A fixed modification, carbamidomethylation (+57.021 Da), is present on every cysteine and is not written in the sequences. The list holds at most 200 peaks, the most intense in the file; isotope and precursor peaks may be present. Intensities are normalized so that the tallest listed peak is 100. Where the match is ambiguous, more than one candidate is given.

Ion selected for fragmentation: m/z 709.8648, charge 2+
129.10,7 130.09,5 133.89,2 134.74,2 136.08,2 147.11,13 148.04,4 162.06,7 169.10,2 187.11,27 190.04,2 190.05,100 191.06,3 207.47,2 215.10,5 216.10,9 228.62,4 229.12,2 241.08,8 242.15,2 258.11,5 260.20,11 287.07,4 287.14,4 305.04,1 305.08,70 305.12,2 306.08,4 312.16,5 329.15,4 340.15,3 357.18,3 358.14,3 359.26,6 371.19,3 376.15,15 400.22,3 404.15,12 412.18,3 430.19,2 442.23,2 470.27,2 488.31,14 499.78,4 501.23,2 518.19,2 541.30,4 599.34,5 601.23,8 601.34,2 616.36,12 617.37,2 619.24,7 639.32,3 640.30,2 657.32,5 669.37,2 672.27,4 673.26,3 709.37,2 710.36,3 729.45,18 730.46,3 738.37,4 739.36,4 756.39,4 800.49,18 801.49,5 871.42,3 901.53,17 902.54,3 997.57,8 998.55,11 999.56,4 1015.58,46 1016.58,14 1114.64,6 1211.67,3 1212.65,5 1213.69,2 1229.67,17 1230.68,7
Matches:
#1 [Acetyl]-M[Oxidation]ADDKDSLPKLK (55%)
#2 [Acetyl]-M[Oxidation]DADKDSLPKLK (35%)
Annotation for the first candidate:
y1-H2O 129.10
y1-NH3 130.09
y1 147.11
a1 162.06
b1 190.05
b1 isotope 191.06
y2 260.20
int ADDK 430.19
b5-H2O 601.23
b5 619.24
y7 800.49
y7 isotope 801.49
y11-H2O 1211.67
y11-NH3 1212.65
y11 1229.67
y11 isotope 1230.68

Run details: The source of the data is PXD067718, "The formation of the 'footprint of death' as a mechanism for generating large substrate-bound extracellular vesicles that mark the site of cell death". The material is from Homo sapiens. Experimental condition: strain: A431; treatment: BH3-mimetic cocktail (ABT-737 plus S63845); dose: 2.5 µM ABT-737, 0.5 µM S63845. Digestion of the proteins employed trypsin. Which instrument and fragmentation? Orbitrap Eclipse and HCD.